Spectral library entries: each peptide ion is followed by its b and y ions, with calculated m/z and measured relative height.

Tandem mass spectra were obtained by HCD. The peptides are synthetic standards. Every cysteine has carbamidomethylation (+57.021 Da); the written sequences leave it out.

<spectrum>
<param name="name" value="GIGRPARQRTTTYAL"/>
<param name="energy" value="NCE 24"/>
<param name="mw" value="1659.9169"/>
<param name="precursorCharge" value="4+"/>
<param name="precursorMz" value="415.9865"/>
<MZ>510.6147 486.9357 497.6111 132.1019 432.5812 729.8998 203.1390 171.1128 639.3517 478.6039 228.1343 648.3682 354.7168</MZ>
<intensity>1.00 0.37 0.33 0.13 0.06 0.04 0.02 0.01 0.01 0.01 0.01 0.01 0.01</intensity>
<annotation>"b14+++" "b13+++" "y13+++" "y1" "b12+++" "b13++" "y2" "b2" "y11++" "y12+++" "b3" "b12++" "b7++"</annotation>
</spectrum>

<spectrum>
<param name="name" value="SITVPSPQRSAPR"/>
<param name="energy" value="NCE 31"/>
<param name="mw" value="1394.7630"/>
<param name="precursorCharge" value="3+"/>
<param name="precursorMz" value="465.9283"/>
<MZ>598.3307 498.2727 547.8069 201.1234 302.1711 406.2303 175.1190 272.1717 449.7463 995.5381 430.2408 562.8066 483.7720 343.2088</MZ>
<intensity>1.00 0.86 0.16 0.15 0.06 0.03 0.03 0.02 0.02 0.01 0.01 0.01 0.01 0.01</intensity>
<annotation>"y11++" "y9++" "y10++" "b2" "b3" "y7++" "y1" "y2" "y8++" "y9" "y4" "b11++" "b9++" "y3"</annotation>
</spectrum>

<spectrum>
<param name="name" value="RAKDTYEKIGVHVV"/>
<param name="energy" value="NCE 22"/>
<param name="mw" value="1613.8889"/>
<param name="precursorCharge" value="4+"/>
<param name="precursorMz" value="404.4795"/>
<MZ>466.9211 499.9439 496.7616 510.3035 118.0863 236.1373 369.2049 522.2979 699.8781 312.1974 572.8217 217.1547 356.2405 471.2674 432.7141 286.6612 623.3875 864.4210 630.3351 440.7662 228.1455 382.2169 631.3486 376.2449 331.5102 572.3151 420.5592 421.2348 348.5343 735.3784 453.2820</MZ>
<intensity>1.00 0.34 0.19 0.13 0.09 0.08 0.07 0.07 0.07 0.07 0.06 0.06 0.04 0.04 0.03 0.03 0.03 0.02 0.02 0.02 0.02 0.02 0.01 0.01 0.01 0.01 0.01 0.01 0.01 0.01 0.01</intensity>
<annotation>"b12+++" "b13+++" "b8++" "y5" "y1" "b4++" "b9+++" "y9++" "b12++" "y6++" "y10++" "y2" "b3" "b4" "b7++" "b5++" "y6" "b7" "y11++" "y8++" "b2" "y10+++" "b11++" "y7++" "b8+++" "b5" "y11+++" "b11+++" "y9+++" "b6" "y4"</annotation>
</spectrum>